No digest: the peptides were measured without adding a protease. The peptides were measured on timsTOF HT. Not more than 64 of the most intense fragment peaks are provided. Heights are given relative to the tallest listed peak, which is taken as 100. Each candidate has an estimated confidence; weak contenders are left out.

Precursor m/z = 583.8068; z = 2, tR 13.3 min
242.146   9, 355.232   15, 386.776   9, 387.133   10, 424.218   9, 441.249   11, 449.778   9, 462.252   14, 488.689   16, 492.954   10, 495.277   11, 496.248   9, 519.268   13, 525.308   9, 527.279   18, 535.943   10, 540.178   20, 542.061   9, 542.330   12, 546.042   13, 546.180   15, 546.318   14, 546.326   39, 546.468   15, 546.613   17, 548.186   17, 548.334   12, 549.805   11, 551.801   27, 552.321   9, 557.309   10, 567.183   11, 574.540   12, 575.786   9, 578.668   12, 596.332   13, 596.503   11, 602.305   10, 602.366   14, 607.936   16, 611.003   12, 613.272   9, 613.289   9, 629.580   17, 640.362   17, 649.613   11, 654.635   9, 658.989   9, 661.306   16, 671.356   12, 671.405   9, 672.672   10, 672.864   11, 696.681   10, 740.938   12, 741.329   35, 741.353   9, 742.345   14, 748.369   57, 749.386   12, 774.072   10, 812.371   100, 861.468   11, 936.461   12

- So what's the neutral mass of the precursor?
  Neutral mass: 1165.599 Da; formula: (m/z − 1.00728) × 2.

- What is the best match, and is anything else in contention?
  [+42.0106]-AKIAQGAM[+15.9949]YR 0.98

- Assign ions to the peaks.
  b2 242.146
b3 355.232
y9-CH4SO^2 495.277
y9^2 527.279
p-CH4SO^2 551.801
y5 613.272
y6 741.329
y7-CH4SO 748.369
y7 812.371

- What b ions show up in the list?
  b2 and b3.